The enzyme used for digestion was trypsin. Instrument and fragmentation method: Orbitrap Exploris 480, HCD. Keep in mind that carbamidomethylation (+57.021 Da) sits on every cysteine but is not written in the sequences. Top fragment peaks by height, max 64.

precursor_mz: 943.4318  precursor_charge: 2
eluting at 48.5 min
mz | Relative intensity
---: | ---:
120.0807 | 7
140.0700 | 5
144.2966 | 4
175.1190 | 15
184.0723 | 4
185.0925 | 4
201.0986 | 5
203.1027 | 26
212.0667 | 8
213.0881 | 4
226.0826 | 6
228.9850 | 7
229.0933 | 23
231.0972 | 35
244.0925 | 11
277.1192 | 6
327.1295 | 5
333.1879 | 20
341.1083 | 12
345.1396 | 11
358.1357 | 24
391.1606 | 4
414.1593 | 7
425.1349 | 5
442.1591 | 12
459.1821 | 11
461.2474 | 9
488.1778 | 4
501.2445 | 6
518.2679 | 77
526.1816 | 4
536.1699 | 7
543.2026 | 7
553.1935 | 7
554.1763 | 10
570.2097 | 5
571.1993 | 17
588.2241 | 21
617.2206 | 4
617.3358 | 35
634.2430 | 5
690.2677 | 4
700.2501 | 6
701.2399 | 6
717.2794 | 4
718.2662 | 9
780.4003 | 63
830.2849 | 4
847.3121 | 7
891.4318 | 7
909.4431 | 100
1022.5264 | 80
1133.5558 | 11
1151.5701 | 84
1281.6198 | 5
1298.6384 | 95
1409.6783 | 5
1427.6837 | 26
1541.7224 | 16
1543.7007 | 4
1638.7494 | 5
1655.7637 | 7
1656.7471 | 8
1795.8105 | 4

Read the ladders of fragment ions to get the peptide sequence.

The precursor appears at m/z 943.4318 with charge 2+; its neutral mass is 1884.849 Da.

y series, reading in from the C-terminus, initial value water plus a proton (19.018):
y1 175.1190: +156.1012 = R
y3 333.1879: +158.0689 = a gap, perhaps A + S, or G + T
y4 461.2474: +128.0595 = Q
y5 518.2679: +57.0205 = G
y6 617.3358: +99.0679 = V
y7 780.4003: +163.0645 = Y
y8 909.4431: +129.0428 = E
y9 1022.5264: +113.0833 = L/I
y10 1151.5701: +129.0437 = E
y11 1298.6384: +147.0683 = F
y12 1427.6837: +129.0453 = E
y13 1541.7224: +114.0387 = N
y14 1655.7637: +114.0413 = N
From the final y ion to the full peptide (MH+): 230.09 = a gap, perhaps E + T, or M + V

b series | from N-terminus | start H+ (1.007):
b2 231.0972: +230.0899 = a gap, perhaps E + T, or M + V
b3 345.1396: +114.0424 = N
b4 459.1821: +114.0425 = N
b5 588.2241: +129.0420 = E

The steps fix [230.0899 Da]NNEFELEYVGQ[158.0689 Da]R, where a mass stands for residues that they leave open. Read L as L or I.

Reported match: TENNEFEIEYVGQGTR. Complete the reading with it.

230.0899 Da is TE, whose residues add up to 230.090.
158.0689 Da is GT, whose residues add up to 158.069.
Peptide mass: 1884.849 Da (calculated).

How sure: 0.99
Peak identities: 175.1190 [y1+ +R], 333.1879 [y3+ +GT], 461.2474 [y4+ +Q], 518.2679 [y5+ +G], 617.3358 [y6+ +V], 780.4003 [y7+ +Y], 909.4431 [y8+ +E], 1022.5264 [y9+ +I], 1151.5701 [y10+ +E], 1298.6384 [y11+ +F], 1427.6837 [y12+ +E], 1541.7224 [y13+ +N], 1655.7637 [y14+ +N], 231.0972 [b2+ +TE], 345.1396 [b3+ +N], 459.1821 [b4+ +N], 588.2241 [b5+ +E], 501.2445 [y5-NH3+], 891.4318 [y8-H2O+], 1133.5558 [y10-H2O+], 1281.6198 [y11-NH3+], 1409.6783 [y12-H2O+], 1638.7494 [y14-NH3+], 213.0881 [b2-H2O+], 327.1295 [b3-H2O+], 442.1591 [b4-NH3+], 570.2097 [b5-H2O+], 571.1993 [b5-NH3+], 717.2794 [b6-H2O+], 718.2662 [b6-NH3+], 847.3121 [b7-NH3+], 203.1027 [a2+], 201.0986 [int NN-CO], 226.0826 [int EN-H2O], 229.0933 [int NN], 244.0925 [int EN], 277.1192 [int EF], 358.1357 [int ENN], 391.1606 [int NEF], 120.0807 [immonium F]